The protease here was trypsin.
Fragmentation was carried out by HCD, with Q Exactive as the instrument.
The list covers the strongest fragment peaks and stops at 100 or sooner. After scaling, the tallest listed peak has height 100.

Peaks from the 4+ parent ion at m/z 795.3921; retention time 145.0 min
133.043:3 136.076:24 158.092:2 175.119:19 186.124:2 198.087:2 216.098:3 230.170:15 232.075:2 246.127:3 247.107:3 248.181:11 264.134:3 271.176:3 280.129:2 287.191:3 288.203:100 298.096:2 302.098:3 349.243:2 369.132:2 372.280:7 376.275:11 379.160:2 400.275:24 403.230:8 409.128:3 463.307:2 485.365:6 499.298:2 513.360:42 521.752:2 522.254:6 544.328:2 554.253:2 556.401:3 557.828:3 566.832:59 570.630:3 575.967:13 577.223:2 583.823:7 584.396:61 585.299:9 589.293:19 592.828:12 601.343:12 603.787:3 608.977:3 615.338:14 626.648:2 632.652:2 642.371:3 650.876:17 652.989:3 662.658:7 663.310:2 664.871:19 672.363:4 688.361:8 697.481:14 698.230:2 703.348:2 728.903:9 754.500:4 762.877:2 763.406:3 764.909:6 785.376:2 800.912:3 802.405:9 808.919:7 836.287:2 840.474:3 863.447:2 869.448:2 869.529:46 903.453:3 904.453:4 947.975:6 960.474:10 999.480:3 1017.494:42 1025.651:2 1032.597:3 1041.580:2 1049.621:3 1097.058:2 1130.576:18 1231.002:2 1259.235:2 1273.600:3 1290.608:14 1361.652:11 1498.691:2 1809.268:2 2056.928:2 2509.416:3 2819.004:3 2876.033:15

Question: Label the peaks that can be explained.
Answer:
ion	m/z
y1 +R	175.119
y2 +I	288.203
y3 +D	403.230
y5 +GE	589.293
y6 +V	688.361
y7 +N	802.405
y8 +T	903.453
y9 +G	960.474
y10 +G	1017.494
y11 +I	1130.576
y12 +C(+57.02)	1290.608
y13 +A	1361.652
b1 +(+229.16)-G	287.191
b2 +L	400.275
b3 +L	513.360
b4 +A	584.396
b5 +L	697.481
b6 +G	754.500
b7 +D	869.529
b8 +Y	1032.597
y1-NH3	158.092
y2-NH3	271.176
y7-NH3	785.376
y10-H2O	999.480
a2	372.280
a3	485.365
a4	556.401
int TN-H2O	198.087
int TN	216.098
int AC(+57.02)	232.075
int C(+57.02)H	298.096
int GED	302.098
int C(+57.02)HA	369.132
C(cam) immonium	133.043
Y immonium	136.076
cleaved tag	230.170

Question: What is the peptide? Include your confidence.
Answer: (+229.16)-GLLALGDYM(+15.99)NVQC(+57.02)HAC(+57.02)IGGTNVGEDIR
Confidence in the match: probable

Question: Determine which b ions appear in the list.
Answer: b1, b2, b3, b4, b5, b6, b7 and b8.

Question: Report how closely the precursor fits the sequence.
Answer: The error is +5.8 ppm relative to the theoretical m/z of 795.3875.